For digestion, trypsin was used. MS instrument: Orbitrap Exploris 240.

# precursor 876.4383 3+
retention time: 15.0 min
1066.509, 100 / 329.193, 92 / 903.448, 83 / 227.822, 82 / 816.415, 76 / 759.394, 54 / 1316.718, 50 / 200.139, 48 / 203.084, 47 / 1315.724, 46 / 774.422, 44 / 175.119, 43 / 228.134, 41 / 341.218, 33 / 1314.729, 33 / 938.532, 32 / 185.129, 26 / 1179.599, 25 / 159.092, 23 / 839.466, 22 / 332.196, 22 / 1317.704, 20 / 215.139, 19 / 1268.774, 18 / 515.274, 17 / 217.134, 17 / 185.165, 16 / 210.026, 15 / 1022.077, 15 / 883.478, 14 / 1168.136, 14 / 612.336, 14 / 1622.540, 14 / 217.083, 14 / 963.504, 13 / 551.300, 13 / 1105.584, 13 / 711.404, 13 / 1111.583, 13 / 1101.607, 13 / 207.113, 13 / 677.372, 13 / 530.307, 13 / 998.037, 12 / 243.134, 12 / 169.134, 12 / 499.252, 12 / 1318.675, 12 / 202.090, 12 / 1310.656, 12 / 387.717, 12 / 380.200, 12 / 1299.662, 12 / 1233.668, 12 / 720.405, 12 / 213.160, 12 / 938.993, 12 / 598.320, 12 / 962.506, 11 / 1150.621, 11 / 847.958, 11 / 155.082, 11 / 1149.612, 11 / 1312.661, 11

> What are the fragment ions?
175.119: y1 +R
329.193: y3 +PG
515.274: y4 +W
759.394: y6 +PF
380.200: y6^2
816.415: y7 +G
903.448: y8 +S
1066.509: y9 +Y
1179.599: y10 +I
185.129: b2 +LA
499.252: b6
612.336: b7 +L
711.404: b8 +V
839.466: b9 +Q
938.532: b10 +V
1299.662: b13-18
155.082: int(GP)
185.165: int(LV-28)
200.139: int(VQ-28)
213.160: int(LV)
217.083: int(SE)
228.134: int(VQ)
341.218: int(LVQ)
159.092: W immonium

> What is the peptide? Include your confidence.
LAAGADLVQVYSEMIYSGPFWPGR (very strong)